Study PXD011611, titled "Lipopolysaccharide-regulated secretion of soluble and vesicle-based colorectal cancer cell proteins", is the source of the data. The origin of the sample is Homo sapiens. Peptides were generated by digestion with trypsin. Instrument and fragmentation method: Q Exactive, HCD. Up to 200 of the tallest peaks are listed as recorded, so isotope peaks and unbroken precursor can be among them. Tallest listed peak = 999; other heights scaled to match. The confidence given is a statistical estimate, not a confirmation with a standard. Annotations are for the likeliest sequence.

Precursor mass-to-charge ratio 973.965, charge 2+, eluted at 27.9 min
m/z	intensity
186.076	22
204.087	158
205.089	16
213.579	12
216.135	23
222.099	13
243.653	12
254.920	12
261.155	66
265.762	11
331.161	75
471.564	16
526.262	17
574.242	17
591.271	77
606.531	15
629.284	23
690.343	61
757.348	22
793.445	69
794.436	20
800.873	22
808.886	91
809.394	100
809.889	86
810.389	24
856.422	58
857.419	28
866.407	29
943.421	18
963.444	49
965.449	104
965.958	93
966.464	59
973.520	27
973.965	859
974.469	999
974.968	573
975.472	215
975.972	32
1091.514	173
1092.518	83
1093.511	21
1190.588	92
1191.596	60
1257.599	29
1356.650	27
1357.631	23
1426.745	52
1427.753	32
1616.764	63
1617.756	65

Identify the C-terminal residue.
It is lysine (K).

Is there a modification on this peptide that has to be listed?
Yes. To be listed: carbamidomethylation on C11.

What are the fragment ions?
y2 +NK 261.155
y5 +NSE 591.271
y6 +V 690.343
y8 +C[+57.0215]I 963.444
y10 +GA 1091.514
y11 +V 1190.588
y15 1616.764
y15 2+ 808.886
y16 2+ +D 866.407
b2 +SK 216.135
b3 +D 331.161
b6 +PNS 629.284
b7 +Q 757.348
b8 +V 856.422
b12 1257.599
b13 +V 1356.650
y5-NH3 574.242
precursor-NH3 2+ 965.449
precursor 2+ 973.965
int(PNSQV) 526.262
y15 2+ iso1 809.394
y15 2+ iso2 809.889
y15 2+ iso3 810.389
b8 iso1 857.419
precursor-NH3 2+ iso1 965.958
precursor-NH3 2+ iso2 966.464
precursor 2+ iso1 974.469
precursor 2+ iso2 974.968
precursor 2+ iso3 975.472
y10 iso1 1092.518
y11 iso1 1191.596
y15 iso1 1617.756

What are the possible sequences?
SKDPNSQVGAC[+57.0215]IVNSENK
P(correct): 0.99

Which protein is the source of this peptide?
Deoxycytidylate deaminase (DCTD, P32321), residues 30 to 47.

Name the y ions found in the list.
y2, y5, y6, y8, y10, y11, y15 and y16.

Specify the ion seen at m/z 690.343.
m/z 690.343 represents y6, namely the last 6 residues (VNSENK), charge 1+.

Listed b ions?
b2, b3, b6, b7, b8, b12 and b13.